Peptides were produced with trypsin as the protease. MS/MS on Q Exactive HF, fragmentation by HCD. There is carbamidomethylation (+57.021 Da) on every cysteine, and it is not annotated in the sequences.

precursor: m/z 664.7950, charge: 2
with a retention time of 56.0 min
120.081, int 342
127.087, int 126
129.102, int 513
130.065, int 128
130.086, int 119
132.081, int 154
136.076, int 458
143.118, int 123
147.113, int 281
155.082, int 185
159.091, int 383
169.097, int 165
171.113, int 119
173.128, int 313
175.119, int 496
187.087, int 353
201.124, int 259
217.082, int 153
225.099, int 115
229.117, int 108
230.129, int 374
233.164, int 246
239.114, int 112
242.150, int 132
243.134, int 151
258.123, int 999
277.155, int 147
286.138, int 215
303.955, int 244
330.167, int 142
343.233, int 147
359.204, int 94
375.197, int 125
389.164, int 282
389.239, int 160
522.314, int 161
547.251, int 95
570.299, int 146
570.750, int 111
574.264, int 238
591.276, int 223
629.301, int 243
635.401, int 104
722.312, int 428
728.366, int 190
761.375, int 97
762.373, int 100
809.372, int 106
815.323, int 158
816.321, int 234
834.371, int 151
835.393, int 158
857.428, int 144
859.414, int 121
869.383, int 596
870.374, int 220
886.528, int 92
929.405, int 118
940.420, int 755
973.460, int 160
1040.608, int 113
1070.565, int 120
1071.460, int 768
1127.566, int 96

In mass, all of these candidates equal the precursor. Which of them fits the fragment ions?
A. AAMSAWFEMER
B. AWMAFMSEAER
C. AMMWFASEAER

B, which is AWMAFMSEAER.

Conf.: very high
Peak identities: {"258.12": "b2", "1071.46": "y9", "940.42": "y8", "869.38": "y7", "175.12": "y1", "722.31": "y6", "159.09": "imm W", "230.13": "a2", "120.08": "imm F", "389.16": "b3", "591.28": "y5", "375.20": "y3"}